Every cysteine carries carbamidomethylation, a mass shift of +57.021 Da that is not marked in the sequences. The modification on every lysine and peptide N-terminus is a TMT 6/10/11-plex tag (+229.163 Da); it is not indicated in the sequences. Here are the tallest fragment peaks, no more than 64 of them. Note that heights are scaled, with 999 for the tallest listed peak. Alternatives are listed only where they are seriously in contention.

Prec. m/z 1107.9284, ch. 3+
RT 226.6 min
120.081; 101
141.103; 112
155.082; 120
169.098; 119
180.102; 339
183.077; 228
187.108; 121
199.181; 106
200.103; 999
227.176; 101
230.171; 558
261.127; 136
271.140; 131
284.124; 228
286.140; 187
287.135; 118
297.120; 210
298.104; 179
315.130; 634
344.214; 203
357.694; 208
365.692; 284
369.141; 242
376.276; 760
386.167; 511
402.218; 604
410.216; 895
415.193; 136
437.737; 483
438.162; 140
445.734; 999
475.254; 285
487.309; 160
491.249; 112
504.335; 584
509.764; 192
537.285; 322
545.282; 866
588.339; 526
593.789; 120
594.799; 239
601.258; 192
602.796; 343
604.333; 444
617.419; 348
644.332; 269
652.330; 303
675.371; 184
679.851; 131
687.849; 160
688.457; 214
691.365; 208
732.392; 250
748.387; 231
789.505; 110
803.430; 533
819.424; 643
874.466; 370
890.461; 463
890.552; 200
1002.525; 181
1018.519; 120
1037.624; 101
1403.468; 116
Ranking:
#1 NM[Oxidation]ISGAAQADVALLMVPADGNFTTAIQK	55%
#2 NMISGAAQADVALLM[Oxidation]VPADGNFTTAIQK	40%
The peaks do not settle the modification site.
Measured neutral mass: 3320.763 Da
Assigned peaks, assuming the first:
| m/z | ion |
|---|---|
| 200.103 | int(GAA) |
| 376.276 | y1 |
| 819.424 | b6 |
| 315.130 | int(QAD) |
| 504.335 | y2 |
| 230.171 | cleaved tag |
| 386.167 | int(AQAD) |
| 890.461 | b7 |
| 604.333 | b3 |
| 617.419 | y3 |
| 748.387 | b5 |
| 284.124 | int(PAD) |
| 688.457 | y4 |
| 691.365 | b4 |
| 344.214 | b1 |
| 890.552 | y6 |
| 286.140 | int(ADV) |
| 487.309 | y2-NH3 |
| 271.140 | int(AAQ) |
| 1018.519 | b8 |
| 287.135 | int(SGAA) |
| 491.249 | b2 |
| 789.505 | y5 |
| 120.081 | F immonium |
| 1037.624 | y7 |

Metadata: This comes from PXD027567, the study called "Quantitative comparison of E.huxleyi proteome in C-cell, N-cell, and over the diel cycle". Organism of origin: Emiliania huxleyi. Proteins were proteolysed with trypsin. How were the spectra acquired? On Q Exactive HF, using HCD.